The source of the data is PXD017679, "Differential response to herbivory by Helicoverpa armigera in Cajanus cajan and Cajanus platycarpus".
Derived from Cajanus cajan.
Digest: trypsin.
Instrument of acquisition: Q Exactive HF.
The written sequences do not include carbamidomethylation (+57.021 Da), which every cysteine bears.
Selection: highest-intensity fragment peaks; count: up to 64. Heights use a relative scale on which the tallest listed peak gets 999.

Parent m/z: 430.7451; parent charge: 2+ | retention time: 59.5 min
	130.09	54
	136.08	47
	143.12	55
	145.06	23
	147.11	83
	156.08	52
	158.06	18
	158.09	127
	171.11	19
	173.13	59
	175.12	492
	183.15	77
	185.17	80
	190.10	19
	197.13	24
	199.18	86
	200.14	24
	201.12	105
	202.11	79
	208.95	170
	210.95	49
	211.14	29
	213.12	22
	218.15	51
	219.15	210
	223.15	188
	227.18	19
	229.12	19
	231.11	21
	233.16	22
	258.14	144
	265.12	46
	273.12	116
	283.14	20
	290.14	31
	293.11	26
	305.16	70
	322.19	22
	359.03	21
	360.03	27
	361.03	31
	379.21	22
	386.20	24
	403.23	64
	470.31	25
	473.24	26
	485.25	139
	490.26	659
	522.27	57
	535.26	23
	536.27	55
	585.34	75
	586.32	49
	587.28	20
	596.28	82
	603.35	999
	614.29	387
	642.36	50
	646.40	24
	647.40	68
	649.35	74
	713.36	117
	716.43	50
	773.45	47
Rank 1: SGILSLDR - 0.99
Modifications: none | Elemental formula: C36H65N11O13 | Precursor mass error: -0.8 ppm | Share of listed intensity explained: 55% | Backbone bonds with an ion: 7 of 7 | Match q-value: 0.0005 | Protein: Hypoxia up-regulated protein 1 (KK1_008523, A0A151TQH5) | Position in protein: 360-367 | Protein's organism: Cajanus cajan
Explained peaks: int GI-CO 143.12, b2 145.06, y1-NH3 158.09, int GI 171.11, int LS-CO 173.13, y1 175.12, int IL-CO 199.18, int LS 201.12, int IL 227.18, int LD 229.12, b3 258.14, y2-NH3 273.12, y2 290.14, y3-NH3 386.20, y3 403.23, y4-NH3 473.24, y4 490.26, y5-H2O 585.34, y5-NH3 586.32, y5 603.35, y6 716.43, y7 773.45